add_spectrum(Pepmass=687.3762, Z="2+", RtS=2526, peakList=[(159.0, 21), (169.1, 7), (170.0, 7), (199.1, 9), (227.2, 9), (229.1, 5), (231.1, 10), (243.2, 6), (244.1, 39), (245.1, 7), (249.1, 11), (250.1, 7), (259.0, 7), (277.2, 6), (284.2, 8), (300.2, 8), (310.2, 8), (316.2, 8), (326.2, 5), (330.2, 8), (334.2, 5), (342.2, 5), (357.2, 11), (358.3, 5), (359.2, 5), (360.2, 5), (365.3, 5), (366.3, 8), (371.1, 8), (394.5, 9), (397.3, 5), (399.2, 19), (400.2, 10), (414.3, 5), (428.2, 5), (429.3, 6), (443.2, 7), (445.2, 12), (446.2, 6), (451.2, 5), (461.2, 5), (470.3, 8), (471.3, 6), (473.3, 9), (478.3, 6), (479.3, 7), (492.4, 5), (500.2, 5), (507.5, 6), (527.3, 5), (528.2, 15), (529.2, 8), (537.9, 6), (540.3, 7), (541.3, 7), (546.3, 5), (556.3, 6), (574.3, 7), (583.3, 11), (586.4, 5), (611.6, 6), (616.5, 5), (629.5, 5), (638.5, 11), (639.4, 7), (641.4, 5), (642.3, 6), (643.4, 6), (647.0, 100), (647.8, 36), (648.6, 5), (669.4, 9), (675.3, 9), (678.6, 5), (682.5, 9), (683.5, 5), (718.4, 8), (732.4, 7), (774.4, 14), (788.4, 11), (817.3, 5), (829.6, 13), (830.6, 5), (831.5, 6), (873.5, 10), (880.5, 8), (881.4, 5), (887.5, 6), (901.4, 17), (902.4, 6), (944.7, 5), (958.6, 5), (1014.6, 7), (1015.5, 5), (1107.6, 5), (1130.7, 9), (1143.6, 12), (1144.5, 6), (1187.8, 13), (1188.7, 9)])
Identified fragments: y_3 +LPK = 357.2; y_4 +L = 470.3; y_5 +I = 583.3; y_6 +V = 682.5; y_7 +F = 829.6; y_8 +E = 958.6; y_10 +GD = 1130.7; y_11 +G = 1187.8; y_2-NH3 = 227.2; b_4-NH3 = 399.2; b_5-H2O = 527.3; b_2 or y_2 = 244.1; b_5-NH3 or y_9-H2O(2+) = 528.2; y_7+i = 830.6; y_11+i = 1188.7
Proposed sequence: WGGDEFVILLPK 0.99
Theoretical neutral mass: 1372.7391 Da; Mass error: -0.9 ppm; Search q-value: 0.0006; Measured neutral mass: 1372.738 Da

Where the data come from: Experimental condition: organism: enrichment culture (Acetobacterium wieringae and Comamonas sp.); material: cells; medium: H2/bicarbonate minimal medium; treatment: isoprene; time: 10 days. Cleavage enzyme: trypsin. Peptides were fragmented with HCD and the spectra were recorded on Orbitrap Fusion Lumos. Fragments were measured at unit resolution, so match them within 0.5 m/z.